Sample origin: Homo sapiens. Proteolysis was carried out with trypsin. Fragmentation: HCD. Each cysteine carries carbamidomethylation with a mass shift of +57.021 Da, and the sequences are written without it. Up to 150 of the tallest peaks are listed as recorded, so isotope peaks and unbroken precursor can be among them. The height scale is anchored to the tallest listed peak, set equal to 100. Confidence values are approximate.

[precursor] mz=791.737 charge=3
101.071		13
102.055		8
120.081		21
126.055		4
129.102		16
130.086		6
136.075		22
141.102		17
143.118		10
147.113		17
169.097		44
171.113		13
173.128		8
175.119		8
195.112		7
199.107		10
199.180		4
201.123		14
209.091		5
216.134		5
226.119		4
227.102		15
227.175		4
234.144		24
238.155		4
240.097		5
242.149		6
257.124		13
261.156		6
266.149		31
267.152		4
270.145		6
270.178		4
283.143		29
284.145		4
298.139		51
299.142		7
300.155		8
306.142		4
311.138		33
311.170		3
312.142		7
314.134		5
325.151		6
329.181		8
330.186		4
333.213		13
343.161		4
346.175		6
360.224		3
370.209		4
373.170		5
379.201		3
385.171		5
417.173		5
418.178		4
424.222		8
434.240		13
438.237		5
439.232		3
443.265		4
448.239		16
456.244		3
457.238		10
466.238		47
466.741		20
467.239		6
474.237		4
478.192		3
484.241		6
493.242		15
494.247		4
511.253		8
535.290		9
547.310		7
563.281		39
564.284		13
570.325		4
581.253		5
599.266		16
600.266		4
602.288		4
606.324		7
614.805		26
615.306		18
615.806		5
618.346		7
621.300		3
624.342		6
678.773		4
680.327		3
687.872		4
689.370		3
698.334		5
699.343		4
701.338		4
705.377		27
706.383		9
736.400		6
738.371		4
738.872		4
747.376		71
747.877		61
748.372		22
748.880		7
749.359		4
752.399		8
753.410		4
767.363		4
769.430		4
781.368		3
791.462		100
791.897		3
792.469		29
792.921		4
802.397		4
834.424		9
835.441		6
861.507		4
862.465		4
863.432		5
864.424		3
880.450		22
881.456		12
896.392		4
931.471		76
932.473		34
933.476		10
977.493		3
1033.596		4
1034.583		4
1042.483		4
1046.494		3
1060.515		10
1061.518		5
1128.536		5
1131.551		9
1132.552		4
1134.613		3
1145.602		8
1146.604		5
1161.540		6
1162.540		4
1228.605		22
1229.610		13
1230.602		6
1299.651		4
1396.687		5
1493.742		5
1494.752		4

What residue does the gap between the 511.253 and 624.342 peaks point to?
The match is leucine or isoleucine (L/I): gap 113.089, residue mass 113.084.

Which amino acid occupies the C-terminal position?
Lysine (K).

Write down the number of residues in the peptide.
The peptide has 22 residues.

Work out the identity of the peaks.
- 147.113: y1 +K
- 234.144: y2 +S
- 333.213: y3 +V
- 448.239: y4 +D
- 547.310: y5 +V
- 618.346: y6 +A
- 705.377: y7 +S
- 834.424: y8 +E
- 931.471: y9 +P
- 466.238: y9(2+)
- 1060.515: y10 +E
- 1131.551: y11 +A
- 1228.605: y12 +P
- 614.805: y12(2+)
- 1299.651: y13 +A
- 1396.687: y14 +P
- 1493.742: y15 +P
- 747.376: y15(2+)
- 311.138: b2 +YF
- 424.222: b3 +I
- 511.253: b4 +S
- 624.342: b5 +L
- 752.399: b6 +Q
- 880.450: b7 +Q
- 1145.602: b10 +PPA
- 129.102: y1-18
- 130.086: y1-17
- 216.134: y2-18
- 457.238: y9-18(2+)
- 738.371: y15-18(2+)
- 802.397: y16-18(2+)
- 493.242: b4-18
- 606.324: b5-18
- 863.432: b7-17
- 283.143: a2
- 141.102: int PA-28
- 143.118: int AV-28
- 169.097: int PA
- 171.113: int AV
- 173.128: int IS-28
- 195.112: int PP
- 199.107: int EP-28
- 201.123: int IS
- 209.091: int EP-18
- 226.119: int QP
- 227.102: int EP
- 242.149: int LQ
- 257.124: int QQ
- 266.149: int PPA
- 298.139: int PAE
- 311.170: int SLQ-18
- 314.134: int PES
- 329.181: int SLQ
- 370.209: int LQQ
- 373.170: int SAVD
- 385.171: int PESA
- 434.240: int PPAPA
- 484.241: int PESAV
- 563.281: int PPAPAE
- 599.266: int PESAVD
- 101.071: Imm-Q
- 102.055: Imm-E
- 120.081: Imm-F
- 136.075: Imm-Y
- 267.152: int PPA 13C
- 284.145: a2 13C
- 299.142: int PAE 13C
- 312.142: b2 13C
- 330.186: int SLQ 13C
- 466.741: y9(2+) 13C
- 467.239: y9(2+) 13C2
- 494.247: b4-18 13C
- 564.284: int PPAPAE 13C
- 600.266: int PESAVD 13C
- 615.306: y12(2+) 13C
- 615.806: y12(2+) 13C2
- 706.383: y7 13C
- 738.872: y15-18(2+) 13C
- 747.877: y15(2+) 13C
- 748.372: y15(2+) 13C2
- 748.880: y15(2+) 13C3
- 881.456: b7 13C
- 932.473: y9 13C
- 933.476: y9 13C2
- 1061.518: y10 13C
- 1132.552: y11 13C
- 1146.604: b10 13C
- 1229.610: y12 13C
- 1494.752: y15 13C

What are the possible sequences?
YFISLQQPPAPAEPESAVDVSK
Match probability: 99%

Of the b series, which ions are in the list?
b2, b3, b4, b5, b6, b7 and b10.